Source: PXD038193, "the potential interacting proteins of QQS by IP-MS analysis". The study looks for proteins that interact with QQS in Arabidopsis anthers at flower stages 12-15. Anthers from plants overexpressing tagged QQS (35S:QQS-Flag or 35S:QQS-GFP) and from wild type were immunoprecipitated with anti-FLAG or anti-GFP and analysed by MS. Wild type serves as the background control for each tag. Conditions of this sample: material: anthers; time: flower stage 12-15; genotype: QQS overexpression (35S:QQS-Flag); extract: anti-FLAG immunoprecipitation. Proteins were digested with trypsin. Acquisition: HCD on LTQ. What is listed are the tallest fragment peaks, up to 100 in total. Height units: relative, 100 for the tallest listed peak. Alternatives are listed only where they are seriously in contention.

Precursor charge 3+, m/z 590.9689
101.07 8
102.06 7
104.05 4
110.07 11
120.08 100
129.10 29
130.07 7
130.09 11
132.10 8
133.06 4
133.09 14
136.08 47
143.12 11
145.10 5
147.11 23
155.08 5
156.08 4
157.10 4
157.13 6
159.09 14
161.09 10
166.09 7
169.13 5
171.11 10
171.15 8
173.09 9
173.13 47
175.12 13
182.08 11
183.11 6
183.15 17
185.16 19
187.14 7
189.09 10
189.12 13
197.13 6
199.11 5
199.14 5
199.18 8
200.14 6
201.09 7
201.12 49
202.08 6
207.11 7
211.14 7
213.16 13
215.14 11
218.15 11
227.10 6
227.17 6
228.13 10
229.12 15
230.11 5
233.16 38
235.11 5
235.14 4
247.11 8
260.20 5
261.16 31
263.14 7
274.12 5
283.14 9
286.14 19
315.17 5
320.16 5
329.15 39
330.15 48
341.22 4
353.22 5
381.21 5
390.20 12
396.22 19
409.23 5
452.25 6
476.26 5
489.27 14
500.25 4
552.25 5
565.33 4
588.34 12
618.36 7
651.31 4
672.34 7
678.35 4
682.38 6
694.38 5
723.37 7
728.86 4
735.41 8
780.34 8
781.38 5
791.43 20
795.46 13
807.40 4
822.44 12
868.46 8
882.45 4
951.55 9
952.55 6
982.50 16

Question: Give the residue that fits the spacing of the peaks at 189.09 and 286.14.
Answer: The peaks are 97.05 apart, matching proline (P) with residue mass 97.05.

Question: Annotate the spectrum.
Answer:
147.11 → y1 +K
218.15 → y2 +A
390.20 → y4 +GD
489.27 → y5 +V
588.34 → y6 +V
822.44 → y8 +SF
189.09 → b2 +TS
286.14 → b3 +P
129.10 → y1-H2O
130.09 → y1-NH3
200.14 → y2-H2O
201.12 → y2-NH3
315.17 → y3-H2O
161.09 → a2
283.14 → int PGQ
101.07 → Q immonium
120.08 → F immonium
136.08 → Y immonium

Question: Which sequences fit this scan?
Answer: TSPGQTYTLSFVVGDAK
Certainty: near certain, 99%
Competing matches: none

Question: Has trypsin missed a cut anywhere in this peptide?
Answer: No, none.

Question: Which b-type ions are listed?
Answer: b2 and b3.

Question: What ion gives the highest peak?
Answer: m/z 120.08 is labelled F immonium, which refers to the immonium ion of phenylalanine.

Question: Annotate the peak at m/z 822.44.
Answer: The signal at m/z 822.44 is annotated y8: the last 8 residues (SFVVGDAK), charge 1+.